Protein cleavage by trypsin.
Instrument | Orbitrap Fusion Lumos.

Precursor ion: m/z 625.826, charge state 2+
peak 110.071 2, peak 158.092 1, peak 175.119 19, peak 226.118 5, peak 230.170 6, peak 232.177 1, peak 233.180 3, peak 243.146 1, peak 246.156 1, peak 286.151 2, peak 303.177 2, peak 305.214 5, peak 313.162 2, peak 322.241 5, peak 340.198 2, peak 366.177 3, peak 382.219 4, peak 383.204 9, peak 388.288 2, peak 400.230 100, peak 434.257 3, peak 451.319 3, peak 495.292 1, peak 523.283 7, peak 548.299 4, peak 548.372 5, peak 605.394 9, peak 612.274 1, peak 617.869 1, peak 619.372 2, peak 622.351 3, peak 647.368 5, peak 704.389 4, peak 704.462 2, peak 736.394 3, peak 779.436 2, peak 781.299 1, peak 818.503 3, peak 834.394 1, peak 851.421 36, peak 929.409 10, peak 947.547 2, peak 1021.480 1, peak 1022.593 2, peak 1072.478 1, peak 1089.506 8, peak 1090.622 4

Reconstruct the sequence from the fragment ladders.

Neutral mass 1249.637 Da (precursor m/z 625.826, 2+).

y ladder from the C-terminus, baseline water + proton = 19.018:
y1 175.119: +156.101 = R
y2 303.177: +128.058 = Q
y3 400.230: +97.053 = P
Spacing between the final y ion and MH+: 850.41 = a stretch of undetermined residues

b series, N-terminal residue first, counted from a proton (1.007):
b(n) 523.283: +522.276 = maybe A + M(+15.99), or M + S, after taking off the terminal +304.21; order not shown
b(n) 622.351: +99.068 = V
b(n) 736.394: +114.043 = N
b(n) 851.421: +115.027 = D
Spacing between the final b ion and MH+ minus water: 381.21 = a stretch of undetermined residues

Result: [522.276]VNDPQR, incomplete where a mass is shown.

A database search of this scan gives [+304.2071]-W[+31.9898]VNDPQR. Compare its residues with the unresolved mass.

522.276 = [+304.2071]-W[+31.9898] (calculated 522.276)
Whole peptide: calculated 1249.638 Da, measured 1249.637.

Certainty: fairly confident
Peak identities: 175.119 -> y1, 303.177 -> y2, 400.230 -> y3, 523.283 -> b1, 622.351 -> b2, 736.394 -> b3, 851.421 -> b4, 158.092 -> y1-NH3, 286.151 -> y2-NH3, 382.219 -> y3-H2O, 383.204 -> y3-NH3, 612.274 -> y5-NH3, 834.394 -> b4-NH3, 495.292 -> a1, 226.118 -> internal PQ, 305.214 -> intact tag